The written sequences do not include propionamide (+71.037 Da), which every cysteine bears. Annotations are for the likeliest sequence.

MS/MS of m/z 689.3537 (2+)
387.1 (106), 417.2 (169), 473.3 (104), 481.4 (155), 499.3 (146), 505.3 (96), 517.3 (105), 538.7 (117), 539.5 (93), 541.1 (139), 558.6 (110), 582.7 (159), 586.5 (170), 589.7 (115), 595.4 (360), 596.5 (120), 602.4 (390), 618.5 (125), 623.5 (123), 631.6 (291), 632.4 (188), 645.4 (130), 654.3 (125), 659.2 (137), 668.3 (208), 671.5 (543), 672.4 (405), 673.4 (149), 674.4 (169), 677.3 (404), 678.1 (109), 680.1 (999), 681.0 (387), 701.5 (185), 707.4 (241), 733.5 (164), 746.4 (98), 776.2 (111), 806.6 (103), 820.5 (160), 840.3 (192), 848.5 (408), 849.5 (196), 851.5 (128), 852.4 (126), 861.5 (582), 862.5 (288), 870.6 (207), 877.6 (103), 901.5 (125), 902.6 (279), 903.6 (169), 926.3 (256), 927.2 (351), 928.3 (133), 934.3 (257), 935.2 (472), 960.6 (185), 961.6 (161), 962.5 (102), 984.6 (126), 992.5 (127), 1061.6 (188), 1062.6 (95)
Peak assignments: y5 602.4; y6 701.5; y7 848.5; b4 417.2; b6 677.3; b7 776.2; parent-18^2 680.1; b6+i 678.1; y7+i 849.5
First choice: DADDIFVGEIRK (confidence 0.99)
Modifications: none
Molecular formula: C60H96N16O21
Calculated mass: 1376.6936 Da
Precursor mass error: -0.5 ppm
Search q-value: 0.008
Precursor neutral mass: 1376.693 Da
Residues whose order the peaks leave open: D1-D4, G8-K12

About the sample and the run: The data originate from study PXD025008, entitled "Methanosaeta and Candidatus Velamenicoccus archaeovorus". Experimental condition: run type: fraction series; organism: Methanosaeta and Candidatus Velamenicoccus archaeovorus (enrichment culture); material: cells; medium: methanogenic medium with limonene as carbon source; fraction: gel slice 10. Enzyme used for proteolysis: trypsin. MS/MS on LTQ Orbitrap Velos, fragmentation by CID. Expect fragment mass errors of up to 0.5 m/z.